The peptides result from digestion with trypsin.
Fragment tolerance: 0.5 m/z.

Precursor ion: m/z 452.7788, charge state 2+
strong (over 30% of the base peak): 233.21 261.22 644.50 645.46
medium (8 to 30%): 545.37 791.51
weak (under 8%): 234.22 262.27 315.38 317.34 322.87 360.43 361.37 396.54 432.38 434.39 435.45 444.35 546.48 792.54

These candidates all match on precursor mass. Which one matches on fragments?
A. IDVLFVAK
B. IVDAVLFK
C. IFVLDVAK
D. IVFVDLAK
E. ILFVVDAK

Choice C, IFVLDVAK. A count of matched b and y ions gives 3 for A, 2 for B, 9 for C, 4 for D and 3 for E.

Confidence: almost certain, 99%
Annotation: 233.21 = a2 | 261.22 = b2 | 317.34 = y3 | 360.43 = b3 | 361.37 = b3 M+1 | 432.38 = y4 | 545.37 = y5 | 546.48 = y5 M+1 | 644.50 = y6 | 645.46 = y6 M+1 | 791.51 = y7 | 792.54 = y7 M+1